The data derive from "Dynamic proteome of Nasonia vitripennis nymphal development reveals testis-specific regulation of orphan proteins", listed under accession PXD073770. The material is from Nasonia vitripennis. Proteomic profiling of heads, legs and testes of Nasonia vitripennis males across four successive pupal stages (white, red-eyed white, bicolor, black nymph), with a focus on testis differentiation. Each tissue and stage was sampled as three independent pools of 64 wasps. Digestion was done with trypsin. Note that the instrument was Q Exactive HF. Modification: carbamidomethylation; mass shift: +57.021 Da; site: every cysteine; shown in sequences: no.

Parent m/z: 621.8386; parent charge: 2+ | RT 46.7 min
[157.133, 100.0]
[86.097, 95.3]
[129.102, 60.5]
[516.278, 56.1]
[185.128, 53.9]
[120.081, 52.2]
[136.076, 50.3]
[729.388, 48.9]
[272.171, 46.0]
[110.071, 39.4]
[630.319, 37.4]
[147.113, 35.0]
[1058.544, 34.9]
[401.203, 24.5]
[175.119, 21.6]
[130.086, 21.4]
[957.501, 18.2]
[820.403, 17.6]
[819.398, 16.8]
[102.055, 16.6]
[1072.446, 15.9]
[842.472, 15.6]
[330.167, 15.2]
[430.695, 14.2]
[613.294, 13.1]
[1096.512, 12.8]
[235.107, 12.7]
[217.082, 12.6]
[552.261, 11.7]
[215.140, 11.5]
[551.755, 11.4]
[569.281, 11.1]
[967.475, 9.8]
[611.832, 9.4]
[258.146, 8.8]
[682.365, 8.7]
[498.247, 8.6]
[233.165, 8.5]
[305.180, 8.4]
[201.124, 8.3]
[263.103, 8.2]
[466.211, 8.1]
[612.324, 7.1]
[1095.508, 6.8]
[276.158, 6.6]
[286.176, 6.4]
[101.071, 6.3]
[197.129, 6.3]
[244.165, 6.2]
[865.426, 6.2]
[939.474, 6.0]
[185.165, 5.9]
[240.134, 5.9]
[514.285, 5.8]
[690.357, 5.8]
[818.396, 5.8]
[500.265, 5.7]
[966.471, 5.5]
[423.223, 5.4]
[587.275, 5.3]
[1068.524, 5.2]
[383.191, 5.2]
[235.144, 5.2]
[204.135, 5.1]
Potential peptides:
1) AITDIVNPNTGK - confident, 99%
PTMs: none
Elemental formula: C53H91N15O19
Calculated monoisotopic mass: 1241.6616 Da
Error: +0.9 ppm
Matched intensity: 57%
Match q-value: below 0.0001
Protein match: Uncharacterized protein (A0A7M6W8J7)
Species: Nasonia vitripennis
Ions assigned: imm. L/I at 86.097 | y1-H2O at 129.102 | y1-NH3 at 130.086 | y1 at 147.113 | a2 at 157.133 | b2 at 185.128 | internal IT-H2O at 197.129 | y2 at 204.135 | internal IT at 215.140 | internal TD at 217.082 | b3 at 286.176 | y3 at 305.180 | internal ITD at 330.167 | b4-H2O at 383.191 | b4 at 401.203 | b5 at 514.285 | y5 at 516.278 | y6-NH3 at 613.294 | y6 at 630.319 | y7 at 729.388 | y8 at 842.472 | y9 at 957.501 | y10 at 1058.544